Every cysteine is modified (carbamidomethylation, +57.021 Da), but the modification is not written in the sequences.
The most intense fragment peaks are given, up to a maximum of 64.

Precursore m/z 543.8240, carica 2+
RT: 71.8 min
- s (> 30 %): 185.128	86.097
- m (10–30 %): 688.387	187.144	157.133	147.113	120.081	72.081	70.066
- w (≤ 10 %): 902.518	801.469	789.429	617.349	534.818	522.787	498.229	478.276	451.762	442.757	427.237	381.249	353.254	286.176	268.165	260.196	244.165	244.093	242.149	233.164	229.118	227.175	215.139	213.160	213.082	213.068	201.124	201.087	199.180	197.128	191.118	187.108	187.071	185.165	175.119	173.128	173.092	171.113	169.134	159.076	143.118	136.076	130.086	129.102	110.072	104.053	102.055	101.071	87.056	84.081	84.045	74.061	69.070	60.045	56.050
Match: IATLAEEVIK
Certainty: high, 99%
Alternatives: nothing close
Formula: C49H87N11O16
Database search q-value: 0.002
Protein match: NAD(P)H:quinone oxidoreductase, type IV (CNAG_03948, J9VH22)
Protein's organism: Cryptococcus neoformans
Precursor neutral mass: 1085.633 Da
Peptide ends: one end was not made by the enzyme
Stretches of unproven order: I1-A2, E6-V8
Explained peaks:
imm. L/I	86.097
b_2	185.128
a_2	157.133
imm. V	72.081
y_6	688.387
y_1	147.113
int(TL-CO)	187.144
y_1-H2O	129.102
b_3	286.176
int(TL)	215.139
prec-H2O(2+)	534.818
b_3-H2O	268.165
imm. E-H2O	84.045
imm. T	74.061
int(VI-CO)	185.165
int(TL-H2O)	197.128
y_7	801.469
imm. K-NH3	84.081
imm. E	102.055
y_9-H2O(2+)	478.276
y_8	902.518
y_5	617.349
b_4-H2O	381.249
y_2	260.196
y_1-NH3	130.086
int(EV-CO)	201.124
int(EV)	229.118
y_8-H2O(2+)	442.757
y_8(2+)	451.762
int(AT)	173.092
int(VI)	213.160
int(AE)	201.087

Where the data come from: Species sampled: Cryptococcus neoformans VNI. Sample conditions: strain: clinical isolate 2807 (VNI); material: cytoplasmic protein extract of yeast cells; medium: minimal medium. The peptides come from proteins digested with trypsin. The mass spectrometer used for acquisition was Q Exactive HF.